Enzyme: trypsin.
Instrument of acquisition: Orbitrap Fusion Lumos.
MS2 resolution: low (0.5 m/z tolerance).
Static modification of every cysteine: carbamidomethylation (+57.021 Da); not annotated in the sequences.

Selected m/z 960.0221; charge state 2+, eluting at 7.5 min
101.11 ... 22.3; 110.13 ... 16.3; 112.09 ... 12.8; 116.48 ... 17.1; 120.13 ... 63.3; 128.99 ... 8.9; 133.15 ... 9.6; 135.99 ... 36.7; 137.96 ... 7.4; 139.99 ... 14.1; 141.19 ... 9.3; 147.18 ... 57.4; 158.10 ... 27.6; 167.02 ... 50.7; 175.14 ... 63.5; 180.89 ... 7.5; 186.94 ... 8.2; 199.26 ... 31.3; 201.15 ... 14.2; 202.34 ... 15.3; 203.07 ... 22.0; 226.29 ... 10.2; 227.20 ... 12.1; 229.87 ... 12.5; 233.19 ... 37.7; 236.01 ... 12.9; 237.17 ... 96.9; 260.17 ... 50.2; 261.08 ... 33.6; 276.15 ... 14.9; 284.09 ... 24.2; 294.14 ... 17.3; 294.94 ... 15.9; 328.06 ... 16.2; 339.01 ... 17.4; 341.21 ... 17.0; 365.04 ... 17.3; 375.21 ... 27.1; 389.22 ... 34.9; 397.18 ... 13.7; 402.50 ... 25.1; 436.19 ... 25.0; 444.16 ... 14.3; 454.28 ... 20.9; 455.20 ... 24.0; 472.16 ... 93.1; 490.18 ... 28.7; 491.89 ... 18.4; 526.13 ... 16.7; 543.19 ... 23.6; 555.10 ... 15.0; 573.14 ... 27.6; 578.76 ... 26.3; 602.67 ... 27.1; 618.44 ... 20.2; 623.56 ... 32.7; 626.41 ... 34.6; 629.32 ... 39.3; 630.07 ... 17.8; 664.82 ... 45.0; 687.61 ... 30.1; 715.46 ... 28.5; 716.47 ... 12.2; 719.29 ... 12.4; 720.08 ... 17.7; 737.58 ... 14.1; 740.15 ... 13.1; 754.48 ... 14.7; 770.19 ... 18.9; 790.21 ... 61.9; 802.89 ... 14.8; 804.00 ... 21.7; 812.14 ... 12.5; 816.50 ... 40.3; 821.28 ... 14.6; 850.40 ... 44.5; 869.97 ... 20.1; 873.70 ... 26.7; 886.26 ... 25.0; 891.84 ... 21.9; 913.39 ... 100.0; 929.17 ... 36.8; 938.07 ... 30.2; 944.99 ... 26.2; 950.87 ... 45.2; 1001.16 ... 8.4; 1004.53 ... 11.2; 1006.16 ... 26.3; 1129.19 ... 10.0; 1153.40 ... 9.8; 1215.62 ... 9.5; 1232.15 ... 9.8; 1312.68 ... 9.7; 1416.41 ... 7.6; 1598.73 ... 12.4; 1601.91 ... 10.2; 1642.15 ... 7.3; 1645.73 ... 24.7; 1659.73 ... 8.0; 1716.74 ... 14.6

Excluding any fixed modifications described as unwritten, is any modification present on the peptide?
No, nothing to report.

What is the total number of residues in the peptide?
The peptide is 18 residues long.

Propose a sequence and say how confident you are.
FIQTTASTRPSVSAPTVR (high)

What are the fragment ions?
158.10	y1-NH3
175.14	y1
233.19	a2
375.21	y3
389.22	b3
454.28	y4-H2O
455.20	y4-NH3
472.16	y4
490.18	b4
543.19	y5
573.14	b5-H2O
629.32	y12++
664.82	y13++
715.46	y14++ or b14-H2O++
816.50	y8
850.40	b8
913.39	y9
950.87	precursor-H2O++
1645.73	b16

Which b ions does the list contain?
b3, b4, b8 and b16.

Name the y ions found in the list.
y1, y3, y4, y5, y8, y9, y12 and y13.